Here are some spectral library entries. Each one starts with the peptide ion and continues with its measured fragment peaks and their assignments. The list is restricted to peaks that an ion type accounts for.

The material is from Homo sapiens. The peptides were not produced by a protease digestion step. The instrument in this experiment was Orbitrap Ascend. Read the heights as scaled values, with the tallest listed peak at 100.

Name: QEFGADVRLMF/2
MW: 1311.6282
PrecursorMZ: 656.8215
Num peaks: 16
120.0808 78 imm F
166.0865 12 y1
230.1145 27 a2
240.0985 32 b2-H2O
241.0823 14 b2-NH3
258.1093 17 b2
388.1490 13 b3-NH3
445.1720 18 b4-NH3
566.3135 11 y4
630.2528 18 b6-H2O
665.3812 80 y5
780.4087 37 y6
851.4417 21 y7
908.4685 83 y8
999.4982 16 b9-NH3
1055.5325 100 y9
Match probability: 99%

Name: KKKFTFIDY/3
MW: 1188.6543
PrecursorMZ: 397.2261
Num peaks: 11
120.0809 74 imm F
129.1024 29 b2^2
136.0758 100 imm Y
182.0814 34 y1
257.1975 2 b2
297.1089 7 y2
615.3979 2 b5-H2O
633.4091 4 b5
763.4509 8 b6-NH3
780.4776 26 b6
1008.5885 20 b8
Match probability: 99%

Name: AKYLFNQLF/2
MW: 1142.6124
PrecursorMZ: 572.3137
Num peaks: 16
120.0807 100 imm F
136.0757 63 imm Y
166.0862 55 y1
183.1125 15 b2-NH3
200.1400 28 b2
279.1706 16 y2
356.1914 11 internal-NQL
363.2046 10 b3
390.1785 14 internal-FNQ
424.2249 10 b7-H2O^2
476.2879 29 b4
623.3573 15 b5
848.4340 24 b7-NH3
865.4561 95 b7
961.5174 25 b8-NH3
978.5356 22 b8
Match probability: 99%